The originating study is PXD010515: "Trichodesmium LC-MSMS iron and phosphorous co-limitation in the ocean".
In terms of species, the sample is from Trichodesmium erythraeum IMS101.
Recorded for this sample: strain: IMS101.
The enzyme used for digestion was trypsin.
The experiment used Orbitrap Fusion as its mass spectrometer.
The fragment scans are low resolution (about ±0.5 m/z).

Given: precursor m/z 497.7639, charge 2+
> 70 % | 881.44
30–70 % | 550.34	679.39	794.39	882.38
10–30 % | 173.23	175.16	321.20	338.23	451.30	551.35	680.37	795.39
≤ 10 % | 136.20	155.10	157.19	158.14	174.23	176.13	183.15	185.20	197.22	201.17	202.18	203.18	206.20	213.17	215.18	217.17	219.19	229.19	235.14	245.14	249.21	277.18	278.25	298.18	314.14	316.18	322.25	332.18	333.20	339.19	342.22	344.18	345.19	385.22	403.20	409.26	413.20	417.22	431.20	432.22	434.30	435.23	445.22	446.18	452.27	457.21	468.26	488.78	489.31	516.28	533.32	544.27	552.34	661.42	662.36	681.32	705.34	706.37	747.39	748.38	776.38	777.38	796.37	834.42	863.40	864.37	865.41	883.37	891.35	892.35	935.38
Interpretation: ISDEVIYR
Estimated probability: 99%
Molecular formula: C44H71N11O15
Calculated mass: 993.5131 Da
Precursor mass error: +0.1 ppm
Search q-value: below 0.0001
Stretches of unproven order: none
Fragment matches:
175.16  y1
338.23  y2
451.30  y3
550.34  y4
679.39  y5
794.39  y6
881.44  y7
201.17  b2
316.18  b3
544.27  b5
321.20  y2-NH3
434.30  y3-NH3
661.42  y5-H2O
777.38  y6-NH3
863.40  y7-H2O
298.18  b3-H2O
173.23  a2
435.23  y3-NH3 13C
452.27  y3 13C
551.35  y4 13C
680.37  y5 13C
795.39  y6 13C
882.38  y7 13C